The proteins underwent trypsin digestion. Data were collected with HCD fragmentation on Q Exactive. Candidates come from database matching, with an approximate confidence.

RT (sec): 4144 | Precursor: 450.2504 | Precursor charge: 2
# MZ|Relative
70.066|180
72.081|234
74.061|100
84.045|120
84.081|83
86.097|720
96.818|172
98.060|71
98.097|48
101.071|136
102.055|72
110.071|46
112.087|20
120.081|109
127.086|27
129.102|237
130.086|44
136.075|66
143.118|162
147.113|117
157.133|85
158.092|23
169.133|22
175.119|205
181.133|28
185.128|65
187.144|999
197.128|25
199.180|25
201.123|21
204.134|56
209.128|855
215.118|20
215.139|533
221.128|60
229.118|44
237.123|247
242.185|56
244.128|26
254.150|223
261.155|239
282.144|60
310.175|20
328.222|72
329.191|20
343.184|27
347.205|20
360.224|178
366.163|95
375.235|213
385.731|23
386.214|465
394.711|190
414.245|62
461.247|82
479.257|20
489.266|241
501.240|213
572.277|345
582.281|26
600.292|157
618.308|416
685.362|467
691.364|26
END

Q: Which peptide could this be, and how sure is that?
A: TLLADGPGR [near certain, 99%]

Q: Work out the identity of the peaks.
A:
y1	175.119
y3	329.191
y4	386.214
y5	501.240
y6	572.277
y7	685.362
y7^2+	343.184
b2	215.139
b3	328.222
y1-NH3	158.092
b2-H2O	197.128
a1	74.061
a2	187.144
int LA-CO	157.133
int LA	185.128
immonium P	70.066
immonium L/I	86.097
immonium R-NH3	112.087

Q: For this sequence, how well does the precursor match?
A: Error -1.1 ppm vs. calculated m/z 450.2509.

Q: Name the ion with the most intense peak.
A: m/z 187.144 is assigned as a2, that is, the first 2 residues (TL), charge 1+, minus CO.

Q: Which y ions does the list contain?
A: y1, y3, y4, y5, y6 and y7.